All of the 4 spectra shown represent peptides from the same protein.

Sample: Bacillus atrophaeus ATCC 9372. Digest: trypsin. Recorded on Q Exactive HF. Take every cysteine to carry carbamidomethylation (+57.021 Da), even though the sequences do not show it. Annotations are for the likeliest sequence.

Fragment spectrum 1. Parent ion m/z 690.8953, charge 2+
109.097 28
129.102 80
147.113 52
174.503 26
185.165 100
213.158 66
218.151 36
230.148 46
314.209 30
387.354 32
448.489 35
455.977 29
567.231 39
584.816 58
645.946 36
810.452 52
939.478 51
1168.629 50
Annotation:
mz,ion
147.113,y1 +K
218.151,y2 +A
810.452,y7
939.478,y8 +E
1168.629,y10 +TK
584.816,y10++
213.158,b2 +VI
314.209,b3 +T
129.102,y1-H2O
185.165,a2
230.148,int(TK)
Sequence: VITKEHVENLAK (secure, 99%)

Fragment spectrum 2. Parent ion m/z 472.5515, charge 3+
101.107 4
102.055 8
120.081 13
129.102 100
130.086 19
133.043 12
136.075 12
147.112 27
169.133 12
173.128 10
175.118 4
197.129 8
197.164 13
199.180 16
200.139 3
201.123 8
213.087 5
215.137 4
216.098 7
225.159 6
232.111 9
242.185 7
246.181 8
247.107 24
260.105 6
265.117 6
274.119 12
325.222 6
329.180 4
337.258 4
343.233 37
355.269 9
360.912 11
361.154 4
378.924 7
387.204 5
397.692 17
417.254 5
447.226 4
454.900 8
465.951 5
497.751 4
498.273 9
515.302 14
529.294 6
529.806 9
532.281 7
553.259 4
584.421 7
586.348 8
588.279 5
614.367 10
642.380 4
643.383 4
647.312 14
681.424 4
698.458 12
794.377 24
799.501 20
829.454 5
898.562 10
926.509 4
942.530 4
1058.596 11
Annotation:
mz,ion
175.118,y1 +R
417.254,y3 +NK
532.281,y4 +D
647.312,y5 +D
794.377,y6 +F
397.692,y6++
447.226,y7++ +V
497.751,y8++ +T
553.259,y9-H2O++
102.055,a1
265.117,a2
101.107,immonium K
120.081,immonium F
136.075,immonium Y
Sequence: EYETVFDDNKR (secure, 99%)
Another precursor seems to contribute: KLICVTNLKPVK (3+, m/z 471.63): y1 147.112, b2 242.185, y2 246.181, y3 343.233, b3 355.269, b4 515.302, b5 614.367, y6 698.458, y7 799.501, b7 829.454, y9 1058.596

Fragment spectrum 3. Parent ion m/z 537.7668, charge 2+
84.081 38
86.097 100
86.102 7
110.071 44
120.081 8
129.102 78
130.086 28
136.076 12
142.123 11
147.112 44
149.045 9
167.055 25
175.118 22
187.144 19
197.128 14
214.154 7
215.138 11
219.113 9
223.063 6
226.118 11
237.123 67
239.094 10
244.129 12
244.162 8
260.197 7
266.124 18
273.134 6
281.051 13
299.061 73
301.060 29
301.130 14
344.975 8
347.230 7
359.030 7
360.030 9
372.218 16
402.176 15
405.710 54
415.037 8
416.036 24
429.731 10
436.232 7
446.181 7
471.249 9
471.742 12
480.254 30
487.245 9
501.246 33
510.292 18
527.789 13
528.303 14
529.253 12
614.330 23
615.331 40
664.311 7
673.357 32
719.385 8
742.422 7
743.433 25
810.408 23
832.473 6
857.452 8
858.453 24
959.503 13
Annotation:
mz,ion
147.112,y1 +K
260.197,y2 +L
347.230,y3 +S
510.292,y4 +Y
673.357,y5 +Y
810.408,y6 +H
405.710,y6++
487.245,y7++ +Y
402.176,b3 +TYH
129.102,y1-H2O
130.086,y1-NH3
237.123,a2
529.253,precursor-NH3++
84.081,immonium K-NH3
86.097,immonium L/I
110.071,immonium H
136.076,immonium Y
Sequence: TYHYYSLK (secure, 99%)
Another precursor seems to contribute: LTDKIYYR (2+, m/z 536.30): y1 175.118, b2 215.138, y3 501.246, y4 614.330, y5 742.422, y6 857.452

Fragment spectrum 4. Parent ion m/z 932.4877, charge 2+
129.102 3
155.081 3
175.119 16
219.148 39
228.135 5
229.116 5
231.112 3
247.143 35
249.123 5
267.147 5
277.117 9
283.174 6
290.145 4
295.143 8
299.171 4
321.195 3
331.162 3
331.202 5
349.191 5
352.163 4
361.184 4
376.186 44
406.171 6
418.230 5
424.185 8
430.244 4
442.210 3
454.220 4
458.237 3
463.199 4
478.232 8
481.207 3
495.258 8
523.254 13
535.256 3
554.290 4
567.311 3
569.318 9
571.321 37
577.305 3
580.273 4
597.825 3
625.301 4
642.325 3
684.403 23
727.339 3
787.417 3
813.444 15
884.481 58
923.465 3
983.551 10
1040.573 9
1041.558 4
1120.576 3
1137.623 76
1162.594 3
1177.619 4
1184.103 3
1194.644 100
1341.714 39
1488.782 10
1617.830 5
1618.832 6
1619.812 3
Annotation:
mz,ion
175.119,y1 +R
290.145,y2 +D
361.184,y3 +A
571.321,y5 +PL
684.403,y6 +L
813.444,y7 +E
884.481,y8 +A
983.551,y9 +V
1040.573,y10 +G
1137.623,y11 +P
569.318,y11++
1194.644,y12 +G
597.825,y12++
1341.714,y13 +F
1488.782,y14 +F
1617.830,y15 +E
247.143,b2 +FV
376.186,b3 +E
523.254,b4 +F
727.339,b6 +FG
554.290,y5-NH3
1177.619,y12-NH3
219.148,a2
495.258,a4
155.081,int(GP)
228.135,int(GVA)
229.116,int(VE)
249.123,int(EF-CO)
267.147,int(FF-CO)
277.117,int(EF)
295.143,int(FF)
352.163,int(FFG)
424.185,int(EFF)
481.207,int(EFFG)
567.311,int(PGVAEL)
1618.832,y15 iso1
Sequence: FVEFFGPGVAELPLADR (secure, 99%)

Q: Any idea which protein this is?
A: Aconitate hydratase (BATR1942_07030, A0ABM5LX00).

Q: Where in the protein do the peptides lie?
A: TYHYYSLK (24-31), VITKEHVENLAK (63-74), FVEFFGPGVAELPLADR (290-306), EYETVFDDNKR (624-634).

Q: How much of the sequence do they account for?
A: They cover 5% of the protein, 48 of its 907 residues.